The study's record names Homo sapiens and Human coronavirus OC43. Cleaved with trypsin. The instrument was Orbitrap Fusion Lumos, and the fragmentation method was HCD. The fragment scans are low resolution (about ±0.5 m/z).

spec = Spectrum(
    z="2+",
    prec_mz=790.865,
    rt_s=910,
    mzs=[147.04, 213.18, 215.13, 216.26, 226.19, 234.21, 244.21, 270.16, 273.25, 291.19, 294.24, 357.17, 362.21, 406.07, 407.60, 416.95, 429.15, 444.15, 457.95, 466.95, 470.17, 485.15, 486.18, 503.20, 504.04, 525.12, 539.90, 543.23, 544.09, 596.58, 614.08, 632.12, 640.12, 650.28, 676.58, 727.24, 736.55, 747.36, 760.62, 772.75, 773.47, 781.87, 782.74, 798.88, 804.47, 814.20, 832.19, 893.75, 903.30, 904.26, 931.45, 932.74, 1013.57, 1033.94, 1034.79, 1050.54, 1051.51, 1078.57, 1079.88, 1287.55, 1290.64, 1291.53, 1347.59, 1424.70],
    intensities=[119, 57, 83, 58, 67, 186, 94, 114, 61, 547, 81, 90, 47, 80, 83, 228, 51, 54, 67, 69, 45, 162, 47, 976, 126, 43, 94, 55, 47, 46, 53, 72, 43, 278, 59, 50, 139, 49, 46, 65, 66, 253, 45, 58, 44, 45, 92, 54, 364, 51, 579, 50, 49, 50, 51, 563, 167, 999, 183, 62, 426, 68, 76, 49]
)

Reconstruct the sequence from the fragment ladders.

Neutral precursor mass: 1579.715 Da, from m/z 790.865 at charge 2+.

The y ions, taken from the C-terminus, build up from water plus a proton (19.018):
y1 147.04: +128.02 = K/Q
y2 234.21: +87.17 = S
y3 291.19: +56.98 = G
y4 406.07: +114.88 = D
y5 503.20: +97.13 = P
y6 650.28: +147.08 = F
y? 1287.55: +637.27 = residues not identified by this step
y? 1424.70: +137.15 = H
Last y -> MH+ (whole peptide): 156.02 = R

Reading the b ions from the N-terminus, with a proton (1.007) as the start:
b2 294.24: +293.23 = possibly H + R
b? 832.19: +537.95 = residues not identified by this step
b? 931.45: +99.26 = V
b? 1078.57: +147.12 = F
b? 1290.64: +212.07 = possibly D + P, or L/I + V
b? 1347.59: +56.95 = G
MH+ less water exceeds the last b ion by 215.12, corresponding to possibly K/Q + S, or N + T

That gives RH[537.95]VFPDGS(K/Q); these steps do not settle the rest.

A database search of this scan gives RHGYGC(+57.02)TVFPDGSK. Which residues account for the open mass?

537.95 = GYGC(+57.02)T (calculated 538.185)
Total: 1579.720 Da calculated, 1579.715 Da from the precursor.

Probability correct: 0.99
What each peak is:
147.04 → y1
234.21 → y2
273.25 → y3-H2O
291.19 → y3
294.24 → b2
406.07 → y4
416.95 → b7^2 or y8-H2O^2
485.15 → y5-H2O
503.20 → y5
504.04 → y5 M+1
539.90 → b9^2
543.23 → a5
650.28 → y6
781.87 → precursor-H2O^2
804.47 → a7
832.19 → b7
931.45 → b8
1050.54 → y10-NH3 or a9
1078.57 → b9
1287.55 → y12
1290.64 → b11
1291.53 → b11 M+1
1347.59 → b12
1424.70 → y13